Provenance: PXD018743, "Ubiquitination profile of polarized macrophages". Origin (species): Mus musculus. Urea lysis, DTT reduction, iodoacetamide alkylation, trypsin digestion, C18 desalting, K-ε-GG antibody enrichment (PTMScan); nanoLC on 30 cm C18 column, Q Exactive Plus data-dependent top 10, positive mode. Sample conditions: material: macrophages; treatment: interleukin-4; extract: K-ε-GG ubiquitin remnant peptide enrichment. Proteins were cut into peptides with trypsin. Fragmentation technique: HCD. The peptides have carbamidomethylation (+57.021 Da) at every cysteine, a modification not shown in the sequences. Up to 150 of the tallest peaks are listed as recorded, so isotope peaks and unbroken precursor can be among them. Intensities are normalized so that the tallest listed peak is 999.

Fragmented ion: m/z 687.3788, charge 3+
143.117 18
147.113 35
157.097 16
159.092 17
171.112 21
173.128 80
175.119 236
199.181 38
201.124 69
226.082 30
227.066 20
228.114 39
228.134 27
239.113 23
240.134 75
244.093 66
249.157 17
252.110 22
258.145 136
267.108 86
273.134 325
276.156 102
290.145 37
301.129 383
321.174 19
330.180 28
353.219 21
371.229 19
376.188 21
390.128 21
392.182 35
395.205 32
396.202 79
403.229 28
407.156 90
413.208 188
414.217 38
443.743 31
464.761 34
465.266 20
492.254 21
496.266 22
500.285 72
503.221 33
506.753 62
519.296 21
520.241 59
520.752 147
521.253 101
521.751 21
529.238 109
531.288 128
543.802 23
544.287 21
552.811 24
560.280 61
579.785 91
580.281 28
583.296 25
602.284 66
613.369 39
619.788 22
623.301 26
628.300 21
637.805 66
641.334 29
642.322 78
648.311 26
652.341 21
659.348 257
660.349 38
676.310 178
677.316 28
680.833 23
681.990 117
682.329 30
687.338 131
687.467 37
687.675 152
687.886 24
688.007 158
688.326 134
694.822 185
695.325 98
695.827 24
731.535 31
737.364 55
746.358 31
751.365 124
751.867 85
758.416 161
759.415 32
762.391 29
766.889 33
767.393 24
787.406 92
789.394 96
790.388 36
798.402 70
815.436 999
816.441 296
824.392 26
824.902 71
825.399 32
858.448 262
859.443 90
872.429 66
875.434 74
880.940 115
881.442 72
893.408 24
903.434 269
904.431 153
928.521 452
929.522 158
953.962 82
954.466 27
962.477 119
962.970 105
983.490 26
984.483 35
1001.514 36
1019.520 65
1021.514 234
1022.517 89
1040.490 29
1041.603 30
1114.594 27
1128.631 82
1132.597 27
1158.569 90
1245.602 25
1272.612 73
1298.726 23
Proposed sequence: QDYLK(gg)GLSIIGVQQIDR [99%]
Chemical formula: C90H150N26O29
Mass error: +4.1 ppm
Explained intensity: 37%
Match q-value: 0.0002
Source protein: Threonylcarbamoyladenosine tRNA methylthiotransferase (Cdkal1, Q91WE6)
Location: 145-161
Species: Mus musculus
Observed mass: 2059.115 Da
Peak identities:
- y1, 175.119
- b2-H2O, 226.082
- b2-NH3, 227.066
- int. GLS-H2O, 240.134
- b2, 244.093
- int. GLS, 258.145
- y2, 290.145
- y5-H2O(2+), 321.174
- y5(2+), 330.180
- int. GLSI, 371.229
- b3-NH3, 390.128
- int. DYL, 392.182
- y3, 403.229
- b3, 407.156
- y8(2+), 464.761
- y8(2+) iso1, 465.266
- int. K(gg)GLS, 500.285
- int. YLK(gg), 519.296
- b4, 520.241
- y4, 531.288
- y5-H2O, 641.334
- y5-NH3, 642.322
- y5, 659.348
- y5 iso1, 660.349
- y6, 758.416
- y6 iso1, 759.415
- y7-NH3, 798.402
- y7, 815.436
- y7 iso1, 816.441
- y8, 928.521
- y8 iso1, 929.522
- b8-H2O, 1001.514
- b8, 1019.520
- y9, 1041.603
- b9-H2O, 1114.594
- y10, 1128.631
- b9, 1132.597
- y12, 1298.726
Further peaks fit a co-eluting peptide: HYLDFINHYANLFHEK [z=3] - y1 147.113, y2 276.156, b2 301.129, b4 529.238, y4 560.280, b5 676.310, y6 787.406, b6 789.394, y7 858.448, b7 903.434, y8 1021.514, b8 1040.490, y9 1158.569, y10 1272.612